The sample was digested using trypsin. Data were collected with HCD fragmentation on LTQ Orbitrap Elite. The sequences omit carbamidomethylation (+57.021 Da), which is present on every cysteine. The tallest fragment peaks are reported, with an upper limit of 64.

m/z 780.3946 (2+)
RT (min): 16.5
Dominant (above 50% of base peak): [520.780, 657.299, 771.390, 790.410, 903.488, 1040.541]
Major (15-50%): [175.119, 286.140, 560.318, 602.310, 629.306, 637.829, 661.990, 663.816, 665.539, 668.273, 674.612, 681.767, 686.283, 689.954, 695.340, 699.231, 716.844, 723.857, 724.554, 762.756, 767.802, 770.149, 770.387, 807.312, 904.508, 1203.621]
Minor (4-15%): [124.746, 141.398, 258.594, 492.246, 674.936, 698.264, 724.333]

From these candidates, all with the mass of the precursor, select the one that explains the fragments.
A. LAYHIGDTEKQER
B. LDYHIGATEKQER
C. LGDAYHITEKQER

C. Matching the b and y ions to the spectrum gives 5 for A, 5 for B and 14 for C.

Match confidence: confident, 99%
What each peak is: 175.119 -> y1, 560.318 -> y4, 790.410 -> y6, 903.488 -> y7, 1040.541 -> y8, 520.780 -> y8^2, 1203.621 -> y9, 602.310 -> y9^2, 637.829 -> y10^2, 695.340 -> y11^2, 723.857 -> y12^2, 286.140 -> b3, 657.299 -> b6, 770.387 -> b7, 629.306 -> y10-NH3^2, 771.390 -> precursor-H2O^2